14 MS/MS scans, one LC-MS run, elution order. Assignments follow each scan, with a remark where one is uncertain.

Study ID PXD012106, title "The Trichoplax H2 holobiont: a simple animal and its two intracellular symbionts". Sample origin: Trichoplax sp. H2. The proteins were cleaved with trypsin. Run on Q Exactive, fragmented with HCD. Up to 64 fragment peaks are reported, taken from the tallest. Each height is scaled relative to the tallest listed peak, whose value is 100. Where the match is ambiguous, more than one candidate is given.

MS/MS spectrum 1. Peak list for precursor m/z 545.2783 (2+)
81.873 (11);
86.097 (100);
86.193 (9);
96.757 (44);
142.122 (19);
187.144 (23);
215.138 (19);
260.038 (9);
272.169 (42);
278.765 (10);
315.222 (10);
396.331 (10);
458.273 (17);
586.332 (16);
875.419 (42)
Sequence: unassigned

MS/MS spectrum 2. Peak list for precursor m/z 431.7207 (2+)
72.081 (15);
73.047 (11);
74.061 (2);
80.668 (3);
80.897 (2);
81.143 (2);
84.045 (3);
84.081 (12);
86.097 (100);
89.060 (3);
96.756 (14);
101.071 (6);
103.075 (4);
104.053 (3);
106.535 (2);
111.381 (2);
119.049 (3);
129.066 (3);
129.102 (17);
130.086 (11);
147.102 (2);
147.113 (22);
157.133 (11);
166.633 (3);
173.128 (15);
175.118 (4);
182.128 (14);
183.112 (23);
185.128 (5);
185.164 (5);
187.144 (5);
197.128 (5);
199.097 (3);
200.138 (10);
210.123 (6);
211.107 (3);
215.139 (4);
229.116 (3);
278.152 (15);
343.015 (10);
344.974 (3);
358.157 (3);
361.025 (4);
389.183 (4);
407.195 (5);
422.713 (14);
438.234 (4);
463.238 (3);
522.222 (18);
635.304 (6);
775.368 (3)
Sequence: QVIDEMK
Match probability: 95%
Assigned peaks:
imm. V: 72.081
imm. E-H2O: 84.045
imm. K-NH3: 84.081
imm. L/I: 86.097
a1: 101.071
imm. M: 104.053
y1-H2O: 129.102
y1-NH3: 130.086
y1: 147.113
a2: 200.138
b2-H2O: 210.123
b2-NH3: 211.107
int(ID): 229.116
y2: 278.152
int(IDE): 358.157
y3-H2O: 389.183
y3: 407.195
p-H2O^2: 422.713
b4-H2O: 438.234
y4: 522.222
y5: 635.304

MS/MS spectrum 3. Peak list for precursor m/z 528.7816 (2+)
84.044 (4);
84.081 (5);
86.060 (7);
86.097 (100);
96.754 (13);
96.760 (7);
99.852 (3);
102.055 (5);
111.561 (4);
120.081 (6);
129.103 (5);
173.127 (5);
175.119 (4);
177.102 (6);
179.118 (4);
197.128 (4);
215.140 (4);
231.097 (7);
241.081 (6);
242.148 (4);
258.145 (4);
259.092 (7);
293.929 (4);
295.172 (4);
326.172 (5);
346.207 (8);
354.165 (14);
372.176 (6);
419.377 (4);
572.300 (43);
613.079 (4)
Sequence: EELLPEAQK
Match probability: 70%
Assigned peaks:
imm. E-H2O: 84.044
imm. K-NH3: 84.081
imm. L/I: 86.097
a1: 102.055
y1-H2O: 129.103
a2: 231.097
b2-H2O: 241.081
y2-NH3: 258.145
b2: 259.092
y3: 346.207
b3-H2O: 354.165
b3: 372.176
y5: 572.300

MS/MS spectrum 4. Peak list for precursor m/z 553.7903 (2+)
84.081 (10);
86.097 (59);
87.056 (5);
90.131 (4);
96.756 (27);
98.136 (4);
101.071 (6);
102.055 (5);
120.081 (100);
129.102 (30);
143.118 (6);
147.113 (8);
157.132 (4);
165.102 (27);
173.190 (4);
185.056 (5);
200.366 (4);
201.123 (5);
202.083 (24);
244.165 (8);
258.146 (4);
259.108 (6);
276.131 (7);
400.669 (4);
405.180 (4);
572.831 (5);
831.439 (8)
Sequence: FQELEAIEK
Match probability: 60%
Assigned peaks:
imm. K-NH3: 84.081
imm. L/I: 86.097
imm. Q: 101.071
imm. E: 102.055
imm. F: 120.081
y1-H2O: 129.102
y1: 147.113
y2-H2O: 258.146
b2-NH3: 259.108
b2: 276.131
b3: 405.180
b7: 831.439

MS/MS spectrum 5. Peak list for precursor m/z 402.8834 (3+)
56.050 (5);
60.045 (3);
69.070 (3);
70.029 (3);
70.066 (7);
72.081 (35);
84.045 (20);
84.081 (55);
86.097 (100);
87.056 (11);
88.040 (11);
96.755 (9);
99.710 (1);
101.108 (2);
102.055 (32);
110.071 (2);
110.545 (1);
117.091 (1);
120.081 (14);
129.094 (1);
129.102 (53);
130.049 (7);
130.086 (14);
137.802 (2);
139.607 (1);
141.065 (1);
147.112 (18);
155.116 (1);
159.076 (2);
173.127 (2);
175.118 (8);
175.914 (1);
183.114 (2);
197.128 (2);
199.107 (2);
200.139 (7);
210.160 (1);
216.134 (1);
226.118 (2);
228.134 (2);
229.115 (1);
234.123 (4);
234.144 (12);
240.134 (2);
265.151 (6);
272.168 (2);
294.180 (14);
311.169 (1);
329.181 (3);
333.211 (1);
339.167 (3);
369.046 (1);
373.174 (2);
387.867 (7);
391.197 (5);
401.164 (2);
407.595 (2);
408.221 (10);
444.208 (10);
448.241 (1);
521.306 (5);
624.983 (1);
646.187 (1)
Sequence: AKEDLEINFK
Match probability: 98%
Assigned peaks:
imm. E-H2O: 84.045
imm. K-NH3: 84.081
imm. L/I: 86.097
imm. N: 87.056
imm. D: 88.040
imm. K: 101.108
imm. E: 102.055
imm. F: 120.081
y1-H2O: 129.102
y1-NH3: 130.086
y1: 147.112
b2-NH3: 183.114
b2: 200.139
y2: 294.180
b3-H2O: 311.169
b3: 329.181
int(KED): 373.174
y3-NH3: 391.197
y3: 408.221
b4: 444.208
y4: 521.306

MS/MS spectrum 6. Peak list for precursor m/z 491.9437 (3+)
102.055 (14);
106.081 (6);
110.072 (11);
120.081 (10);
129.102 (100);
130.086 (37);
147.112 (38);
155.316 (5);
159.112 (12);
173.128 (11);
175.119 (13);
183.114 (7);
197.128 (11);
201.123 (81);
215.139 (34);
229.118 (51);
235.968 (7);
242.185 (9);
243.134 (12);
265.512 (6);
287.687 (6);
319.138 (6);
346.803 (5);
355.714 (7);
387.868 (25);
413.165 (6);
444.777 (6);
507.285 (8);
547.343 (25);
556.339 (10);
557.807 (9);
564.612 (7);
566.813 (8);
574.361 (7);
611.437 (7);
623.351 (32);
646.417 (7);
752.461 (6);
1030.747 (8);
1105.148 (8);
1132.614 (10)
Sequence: VELEDNKVSLSLK
Match probability: 98%
Assigned peaks:
imm. E: 102.055
y1-H2O: 129.102
y1-NH3: 130.086
y1: 147.112
a2: 201.123
int(EL-CO): 215.139
b2: 229.118
y2-H2O: 242.185
int(EL): 243.134
y8^2: 444.777
y5: 547.343
y10-H2O^2: 557.807
y10^2: 566.813
y11^2: 623.351
y6: 646.417
y10: 1132.614

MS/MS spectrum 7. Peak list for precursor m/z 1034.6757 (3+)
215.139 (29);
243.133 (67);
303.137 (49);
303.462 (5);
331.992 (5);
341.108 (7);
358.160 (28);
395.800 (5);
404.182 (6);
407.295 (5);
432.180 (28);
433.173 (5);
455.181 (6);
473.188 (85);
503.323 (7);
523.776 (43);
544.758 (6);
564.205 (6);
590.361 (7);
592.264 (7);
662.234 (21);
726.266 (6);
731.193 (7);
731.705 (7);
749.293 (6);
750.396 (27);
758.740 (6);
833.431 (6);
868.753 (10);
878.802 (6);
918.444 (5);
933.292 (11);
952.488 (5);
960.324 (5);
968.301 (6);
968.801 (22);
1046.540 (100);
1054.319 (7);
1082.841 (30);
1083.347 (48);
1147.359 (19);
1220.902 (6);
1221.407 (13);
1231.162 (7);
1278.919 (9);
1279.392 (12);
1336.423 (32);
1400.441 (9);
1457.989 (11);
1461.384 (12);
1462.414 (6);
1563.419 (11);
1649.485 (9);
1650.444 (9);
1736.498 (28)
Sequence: no reliable match

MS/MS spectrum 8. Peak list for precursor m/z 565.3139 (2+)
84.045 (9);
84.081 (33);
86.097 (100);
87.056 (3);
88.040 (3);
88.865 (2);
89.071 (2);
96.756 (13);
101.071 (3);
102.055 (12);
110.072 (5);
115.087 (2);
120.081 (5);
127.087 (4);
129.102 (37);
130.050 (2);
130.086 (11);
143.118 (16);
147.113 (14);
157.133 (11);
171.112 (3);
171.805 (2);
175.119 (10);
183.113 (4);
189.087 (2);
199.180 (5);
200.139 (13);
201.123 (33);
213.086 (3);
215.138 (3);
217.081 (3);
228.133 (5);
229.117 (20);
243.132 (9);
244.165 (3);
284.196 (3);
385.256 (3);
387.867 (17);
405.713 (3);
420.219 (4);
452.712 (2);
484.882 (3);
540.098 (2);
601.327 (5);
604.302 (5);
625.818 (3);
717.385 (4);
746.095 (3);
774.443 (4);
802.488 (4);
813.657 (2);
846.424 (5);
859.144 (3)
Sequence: GLLELDEGRK
Match probability: 65%
Assigned peaks:
imm. E-H2O: 84.045
imm. K-NH3: 84.081
imm. L/I: 86.097
imm. D: 88.040
imm. E: 102.055
y1-H2O: 129.102
y1-NH3: 130.086
a2: 143.118
y1: 147.113
b2: 171.112
b3: 284.196
y5: 604.302
y6: 717.385
y7: 846.424

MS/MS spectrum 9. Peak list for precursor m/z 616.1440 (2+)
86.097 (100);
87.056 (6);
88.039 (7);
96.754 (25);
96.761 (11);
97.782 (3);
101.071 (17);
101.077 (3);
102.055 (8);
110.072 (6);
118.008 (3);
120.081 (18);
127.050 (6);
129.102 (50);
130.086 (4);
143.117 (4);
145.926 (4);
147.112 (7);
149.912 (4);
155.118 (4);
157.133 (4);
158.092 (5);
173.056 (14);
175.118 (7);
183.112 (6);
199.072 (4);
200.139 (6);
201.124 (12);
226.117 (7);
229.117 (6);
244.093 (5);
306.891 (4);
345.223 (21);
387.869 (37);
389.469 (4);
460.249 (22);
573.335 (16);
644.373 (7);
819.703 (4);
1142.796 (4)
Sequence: no peptide assigned

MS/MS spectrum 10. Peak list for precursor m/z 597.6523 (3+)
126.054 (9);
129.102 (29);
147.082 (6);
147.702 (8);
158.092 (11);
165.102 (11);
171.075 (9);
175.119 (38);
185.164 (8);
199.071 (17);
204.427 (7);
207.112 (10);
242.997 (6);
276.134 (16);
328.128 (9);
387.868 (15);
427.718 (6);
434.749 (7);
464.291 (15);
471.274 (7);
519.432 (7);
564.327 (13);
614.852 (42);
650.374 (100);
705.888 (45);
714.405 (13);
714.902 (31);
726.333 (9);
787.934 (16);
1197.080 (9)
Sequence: ESFQATAELREQILR
Match probability: 99%
Assigned peaks:
y1-NH3: 158.092
y1: 175.119
b2-H2O: 199.071
int(FQ): 276.134
y7^2: 464.291
y9^2: 564.327
y10^2: 614.852
y11^2: 650.374
y12-NH3^2: 705.888
y12^2: 714.405
y13^2: 787.934

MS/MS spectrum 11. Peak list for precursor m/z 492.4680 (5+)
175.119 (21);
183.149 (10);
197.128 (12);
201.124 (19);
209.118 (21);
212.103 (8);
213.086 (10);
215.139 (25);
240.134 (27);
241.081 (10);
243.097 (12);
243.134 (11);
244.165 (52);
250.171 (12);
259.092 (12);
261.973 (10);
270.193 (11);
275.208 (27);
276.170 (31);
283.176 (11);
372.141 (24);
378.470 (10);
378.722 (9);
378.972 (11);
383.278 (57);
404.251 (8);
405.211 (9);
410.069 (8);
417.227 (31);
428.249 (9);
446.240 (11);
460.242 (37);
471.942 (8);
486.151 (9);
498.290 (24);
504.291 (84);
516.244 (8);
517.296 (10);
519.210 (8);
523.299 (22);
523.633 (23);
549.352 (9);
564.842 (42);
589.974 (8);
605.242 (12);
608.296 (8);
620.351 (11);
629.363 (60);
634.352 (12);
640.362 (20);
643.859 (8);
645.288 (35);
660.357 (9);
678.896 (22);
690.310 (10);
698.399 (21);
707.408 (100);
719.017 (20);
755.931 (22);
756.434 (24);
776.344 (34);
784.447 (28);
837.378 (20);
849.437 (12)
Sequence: unassigned

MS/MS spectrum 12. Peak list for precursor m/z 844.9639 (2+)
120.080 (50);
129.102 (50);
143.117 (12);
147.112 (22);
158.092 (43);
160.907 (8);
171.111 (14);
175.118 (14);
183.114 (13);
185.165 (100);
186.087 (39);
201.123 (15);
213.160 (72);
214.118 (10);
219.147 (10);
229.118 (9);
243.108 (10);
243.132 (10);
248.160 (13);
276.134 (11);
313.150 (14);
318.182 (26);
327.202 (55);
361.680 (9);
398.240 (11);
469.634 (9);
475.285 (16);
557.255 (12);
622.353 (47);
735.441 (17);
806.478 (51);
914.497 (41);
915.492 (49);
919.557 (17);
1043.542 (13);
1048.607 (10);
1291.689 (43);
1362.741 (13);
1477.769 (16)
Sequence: no confident match

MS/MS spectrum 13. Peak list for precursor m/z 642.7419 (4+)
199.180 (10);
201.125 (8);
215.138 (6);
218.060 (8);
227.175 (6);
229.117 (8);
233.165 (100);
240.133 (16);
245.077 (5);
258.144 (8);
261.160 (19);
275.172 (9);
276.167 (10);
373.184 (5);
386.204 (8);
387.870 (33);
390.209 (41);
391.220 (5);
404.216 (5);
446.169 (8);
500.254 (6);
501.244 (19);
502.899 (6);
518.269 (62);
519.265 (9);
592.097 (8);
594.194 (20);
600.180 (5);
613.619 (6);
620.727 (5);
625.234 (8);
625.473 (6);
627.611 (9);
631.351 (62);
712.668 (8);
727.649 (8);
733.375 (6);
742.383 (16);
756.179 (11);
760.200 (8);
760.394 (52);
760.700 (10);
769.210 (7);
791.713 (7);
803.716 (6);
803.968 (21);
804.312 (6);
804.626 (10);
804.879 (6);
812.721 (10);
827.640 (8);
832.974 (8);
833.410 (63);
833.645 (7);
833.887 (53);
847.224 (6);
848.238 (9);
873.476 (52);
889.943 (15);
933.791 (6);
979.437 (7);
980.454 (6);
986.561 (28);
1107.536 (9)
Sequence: none found

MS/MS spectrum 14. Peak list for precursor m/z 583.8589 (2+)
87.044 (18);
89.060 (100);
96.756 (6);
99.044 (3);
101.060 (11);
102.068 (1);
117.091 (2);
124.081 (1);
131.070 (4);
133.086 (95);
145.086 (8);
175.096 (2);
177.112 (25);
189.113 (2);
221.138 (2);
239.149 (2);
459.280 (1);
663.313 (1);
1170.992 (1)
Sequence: unidentified